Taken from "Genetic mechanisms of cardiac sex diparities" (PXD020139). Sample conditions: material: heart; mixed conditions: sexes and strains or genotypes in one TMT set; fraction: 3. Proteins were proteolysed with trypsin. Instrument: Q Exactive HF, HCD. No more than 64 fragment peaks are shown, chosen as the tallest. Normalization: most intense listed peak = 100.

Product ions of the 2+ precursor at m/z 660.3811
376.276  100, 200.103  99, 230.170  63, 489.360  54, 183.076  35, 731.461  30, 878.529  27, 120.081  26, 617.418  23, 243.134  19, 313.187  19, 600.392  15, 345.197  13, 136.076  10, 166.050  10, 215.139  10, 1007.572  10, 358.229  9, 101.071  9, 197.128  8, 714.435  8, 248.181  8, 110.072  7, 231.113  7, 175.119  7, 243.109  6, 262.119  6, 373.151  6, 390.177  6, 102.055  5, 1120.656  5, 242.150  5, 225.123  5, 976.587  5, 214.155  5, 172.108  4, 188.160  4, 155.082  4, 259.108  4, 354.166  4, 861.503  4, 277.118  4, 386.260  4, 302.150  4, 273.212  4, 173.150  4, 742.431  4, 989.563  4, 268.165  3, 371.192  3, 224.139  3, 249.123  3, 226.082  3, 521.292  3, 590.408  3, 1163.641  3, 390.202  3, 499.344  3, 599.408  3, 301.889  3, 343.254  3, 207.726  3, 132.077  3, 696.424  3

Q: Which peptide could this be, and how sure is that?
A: AQLEFNQIK[+229.1629] [0.99]

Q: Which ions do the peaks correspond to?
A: imm(Q) 101.07; imm(E) 102.06; imm(F) 120.08; a2+ 172.11; b2-NH3+ 183.08; b2+ 200.10; internal-QL-CO 214.16; internal-LE-CO 215.14; internal-LE-H2O 225.12; intact tag 230.17; internal-QL 242.15; internal-NQ 243.11; internal-LE 243.13; internal-EF-CO 249.12; internal-EF-H2O 259.11; internal-FN 262.12; internal-EF 277.12; b3+ 313.19; internal-QLE 371.19; y1+ 376.28; internal-FNQ 390.18; internal-LEF 390.20; y2+ 489.36; y3-H2O+ 599.41; y3-NH3+ 600.39; y3+ 617.42; y4-NH3+ 714.44; y4+ 731.46; y5-NH3+ 861.50; y5+ 878.53; y6-H2O+ 989.56; y6+ 1007.57; y7+ 1120.66

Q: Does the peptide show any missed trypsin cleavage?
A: No site was missed.